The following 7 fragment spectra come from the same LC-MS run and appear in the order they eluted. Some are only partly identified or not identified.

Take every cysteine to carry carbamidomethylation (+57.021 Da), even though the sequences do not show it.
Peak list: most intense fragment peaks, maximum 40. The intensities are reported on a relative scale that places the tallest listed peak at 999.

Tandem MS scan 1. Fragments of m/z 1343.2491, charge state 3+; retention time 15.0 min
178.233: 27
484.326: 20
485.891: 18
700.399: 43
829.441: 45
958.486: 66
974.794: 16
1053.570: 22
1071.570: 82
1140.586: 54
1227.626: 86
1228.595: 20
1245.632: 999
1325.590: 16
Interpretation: unassigned
Measured neutral mass: 4026.725 Da

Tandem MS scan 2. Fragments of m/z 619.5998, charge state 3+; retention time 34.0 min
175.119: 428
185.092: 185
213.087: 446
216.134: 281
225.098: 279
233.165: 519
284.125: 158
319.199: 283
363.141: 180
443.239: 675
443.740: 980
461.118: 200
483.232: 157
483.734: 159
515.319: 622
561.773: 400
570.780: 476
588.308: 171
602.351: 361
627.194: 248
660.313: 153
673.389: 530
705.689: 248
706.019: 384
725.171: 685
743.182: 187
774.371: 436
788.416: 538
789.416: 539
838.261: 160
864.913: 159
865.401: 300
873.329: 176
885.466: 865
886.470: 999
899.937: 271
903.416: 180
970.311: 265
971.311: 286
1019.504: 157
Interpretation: SHS[+79.9663]S[+79.9663]PSLNPDASPVTAK via the M+2 peak
How sure: 90%
Theoretical neutral mass: 1853.7598 Da
Intensity explained: 58%
Measured neutral mass: 1855.778 Da (M+2 peak)
Peak identities: 225.098 (b2); 284.125 (internal PDA); 319.199 (y3); 443.239 (y9²⁺); 443.740 (y9²⁺ isotope); 461.118 (b4-H3PO4); 515.319 (y5); 602.351 (y6); 673.389 (y7); 725.171 (b6-H2O); 743.182 (b6); 788.416 (y8); 789.416 (y8 isotope); 838.261 (b7-H2O); 885.466 (y9); 886.470 (y9 isotope); 970.311 (b8); 971.311 (b8 isotope)

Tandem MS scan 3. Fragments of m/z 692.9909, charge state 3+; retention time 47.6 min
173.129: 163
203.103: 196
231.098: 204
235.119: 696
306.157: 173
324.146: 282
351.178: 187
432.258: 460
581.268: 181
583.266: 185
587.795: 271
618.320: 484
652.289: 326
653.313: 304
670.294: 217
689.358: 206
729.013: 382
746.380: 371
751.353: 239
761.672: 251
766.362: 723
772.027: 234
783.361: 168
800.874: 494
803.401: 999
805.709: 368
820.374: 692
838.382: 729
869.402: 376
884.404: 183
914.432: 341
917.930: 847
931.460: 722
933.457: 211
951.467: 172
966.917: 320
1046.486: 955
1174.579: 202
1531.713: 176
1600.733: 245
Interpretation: AHPH[+15.9949]SPEMKDQGGAGEGLSR
How sure: 55%
Competing matches: AH[+15.9949]PHSPEMKDQGGAGEGLSR, probability 25%; AHPHSPEM[+15.9949]KDQGGAGEGLSR, probability 10%; AHP[+15.9949]HSPEMKDQGGAGEGLSR, probability 5%
The site of the modification is ambiguous.
Measured neutral mass: 2075.951 Da
Peak identities for the leading candidate: 235.119 (internal HP); 306.157 (b3); 432.258 (y4); 587.795 (y12²⁺); 618.320 (y6); 653.313 (y13²⁺); 689.358 (y7); 746.380 (y8); 766.362 (y15²⁺); 800.874 (y16-H2O²⁺); 803.401 (y9); 914.432 (y10-NH3); 931.460 (y10); 1046.486 (y11); 1174.579 (y12); 1531.713 (y15); 1600.733 (y16-H2O)

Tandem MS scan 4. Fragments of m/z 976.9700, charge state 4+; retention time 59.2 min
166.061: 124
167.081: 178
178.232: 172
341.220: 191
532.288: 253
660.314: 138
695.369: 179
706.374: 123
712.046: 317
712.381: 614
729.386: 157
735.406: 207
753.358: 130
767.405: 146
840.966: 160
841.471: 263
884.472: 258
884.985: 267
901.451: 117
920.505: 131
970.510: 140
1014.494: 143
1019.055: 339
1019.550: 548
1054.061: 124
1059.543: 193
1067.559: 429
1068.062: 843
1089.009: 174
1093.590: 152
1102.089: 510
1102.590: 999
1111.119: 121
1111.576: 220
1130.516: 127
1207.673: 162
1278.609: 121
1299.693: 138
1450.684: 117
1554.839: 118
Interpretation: IAKT[+79.9663]PSPPEEPS[+79.9663]PLPS[+79.9663]PTASPNHTLAPASPAPVRPR
How sure: 20%
Competing matches: IAKTPS[+79.9663]PPEEPS[+79.9663]PLPS[+79.9663]PTASPNHTLAPASPAPVRPR, probability 20%; IAKT[+79.9663]PS[+79.9663]PPEEPSPLPS[+79.9663]PTASPNHTLAPASPAPVRPR, probability 15%
The site of the modification is ambiguous.
Measured neutral mass: 3903.851 Da
Peak identities for the leading candidate: 660.314 (b6-H2O); 840.966 (y16²⁺); 841.471 (y16²⁺ isotope); 884.472 (y17²⁺); 970.510 (y19²⁺); 1019.055 (y20²⁺); 1019.550 (y20²⁺ isotope); 1102.089 (y22-H3PO4²⁺); 1102.590 (y22-H3PO4²⁺ isotope); 1130.516 (b10)

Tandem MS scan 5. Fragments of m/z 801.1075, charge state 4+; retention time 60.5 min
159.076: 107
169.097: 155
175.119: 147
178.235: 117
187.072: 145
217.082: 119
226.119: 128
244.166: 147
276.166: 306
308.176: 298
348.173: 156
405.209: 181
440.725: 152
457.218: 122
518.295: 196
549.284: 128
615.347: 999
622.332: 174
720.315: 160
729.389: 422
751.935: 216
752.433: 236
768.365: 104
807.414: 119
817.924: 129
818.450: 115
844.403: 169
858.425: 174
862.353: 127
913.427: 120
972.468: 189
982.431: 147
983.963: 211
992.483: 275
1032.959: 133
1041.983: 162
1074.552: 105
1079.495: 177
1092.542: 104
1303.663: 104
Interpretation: VDNSSLTGESEPQTRS[+79.9663]PDFTNENPLETR via the M+1 peak
How sure: 65%
Competing matches: VDNSSLTGESEPQT[+79.9663]RSPDFTNENPLETR via the M+1 peak, probability 10%
The site of the modification is ambiguous.
Measured neutral mass: 3200.401 Da (M+1 peak)
Peak identities for the leading candidate: 159.076 (internal TG); 175.119 (y1); 187.072 (internal GE); 217.082 (internal ES); 226.119 (internal PQ); 276.166 (y2); 308.176 (y5²⁺); 405.209 (y3); 518.295 (y4); 615.347 (y5); 729.389 (y6); 858.425 (y7); 972.468 (y8); 992.483 (y17-H3PO4²⁺); 1032.959 (y17-NH3²⁺)

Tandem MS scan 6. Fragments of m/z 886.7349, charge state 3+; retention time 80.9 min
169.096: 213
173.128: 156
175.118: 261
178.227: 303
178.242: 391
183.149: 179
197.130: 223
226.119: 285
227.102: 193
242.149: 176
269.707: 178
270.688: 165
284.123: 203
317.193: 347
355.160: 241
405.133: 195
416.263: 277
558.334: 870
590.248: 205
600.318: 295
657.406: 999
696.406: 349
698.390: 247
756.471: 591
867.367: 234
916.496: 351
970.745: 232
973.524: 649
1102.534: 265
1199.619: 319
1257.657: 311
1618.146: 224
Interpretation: GAASSTDS[+79.9663]LDTLSN[+0.9840]GPEGCVVAAVAAR via the M+1 peak
How sure: 45%
Competing matches: GAASSTDSLDTLS[+79.9663]NGPEGCVVAAVAAR via the M+2 peak, probability 10%; GAASSTDSLDT[+79.9663]LSNGPEGCVVAAVAAR via the M+2 peak, probability 5%; GAASSTDS[+79.9663]LDTLSNGPEGCVVAAVAAR via the M+2 peak, probability 5%
Measured neutral mass: 2657.183 Da (M+1 peak)
Peak identities for the leading candidate: 175.118 (y1); 227.102 (internal PE); 242.149 (internal VAA); 284.123 (internal GPE); 317.193 (y3); 416.263 (y4); 558.334 (y6); 590.248 (b7); 600.318 (y12²⁺); 657.406 (y7); 756.471 (y8); 916.496 (y9); 973.524 (y10); 1199.619 (y12)

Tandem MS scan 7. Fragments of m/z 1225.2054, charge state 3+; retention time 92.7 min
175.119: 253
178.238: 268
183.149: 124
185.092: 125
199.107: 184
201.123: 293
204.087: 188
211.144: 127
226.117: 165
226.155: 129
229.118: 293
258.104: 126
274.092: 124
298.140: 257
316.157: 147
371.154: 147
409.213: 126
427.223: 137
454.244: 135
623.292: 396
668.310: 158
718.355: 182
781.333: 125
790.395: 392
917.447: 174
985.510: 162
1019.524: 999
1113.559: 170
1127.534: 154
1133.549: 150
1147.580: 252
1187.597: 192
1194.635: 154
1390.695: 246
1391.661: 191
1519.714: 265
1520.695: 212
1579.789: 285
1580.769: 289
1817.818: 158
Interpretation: unknown
Measured neutral mass: 3672.594 Da

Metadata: Source organism: Mus musculus. Recorded for this sample: strain: C57; material: sensorimotor cortex homogenate; treatment: monomeric alpha-synuclein (control); time: 3 months post-injection; extract: phosphopeptide enrichment (PolyMAC). Protein cleavage by trypsin. Instrument and fragmentation method: Orbitrap Fusion Lumos, HCD.